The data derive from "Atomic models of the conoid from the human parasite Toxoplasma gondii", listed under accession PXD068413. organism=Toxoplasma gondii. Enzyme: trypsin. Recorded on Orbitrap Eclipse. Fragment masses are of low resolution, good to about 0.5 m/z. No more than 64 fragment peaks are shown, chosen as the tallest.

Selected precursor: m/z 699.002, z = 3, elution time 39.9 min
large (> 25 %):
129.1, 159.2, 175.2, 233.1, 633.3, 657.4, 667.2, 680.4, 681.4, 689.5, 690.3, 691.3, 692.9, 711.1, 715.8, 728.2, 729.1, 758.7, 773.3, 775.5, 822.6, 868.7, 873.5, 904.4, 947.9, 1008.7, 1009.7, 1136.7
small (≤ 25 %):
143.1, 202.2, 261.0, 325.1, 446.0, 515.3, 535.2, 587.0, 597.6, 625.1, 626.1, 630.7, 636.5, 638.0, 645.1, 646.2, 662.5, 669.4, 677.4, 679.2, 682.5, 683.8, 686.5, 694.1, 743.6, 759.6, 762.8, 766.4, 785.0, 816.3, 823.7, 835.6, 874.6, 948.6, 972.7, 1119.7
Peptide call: NSSASVEGC(+57.02)C(+57.02)AVDGSVVLRK, 0.99
Chemical formula: C83H143N27O32S2 | Backbone bonds with an ion: 9 of 19 | Protein: D-3-phosphoglycerate dehydrogenase (TGME49_239820, A0A125YMY9) | Organism: Toxoplasma gondii | Observed mass: 2093.984 Da | Stretches of unproven order: N1-S2, S5-V6, G8-A11, G14-V16, V17-K20
Peak assignments: 129.1 [y1-H2O]; 202.2 [b2]; 261.0 [a3]; 515.3 [y4]; 669.4 [b13 2+]; 692.9 [precursor-H2O 3+]; 711.1 [y13 2+]; 758.7 [y7]; 775.5 [y14 2+]; 868.7 [y16 2+]; 873.5 [y8]; 874.6 [y8 M+1]; 904.4 [y17 2+]; 947.9 [y18 2+]; 972.7 [y9]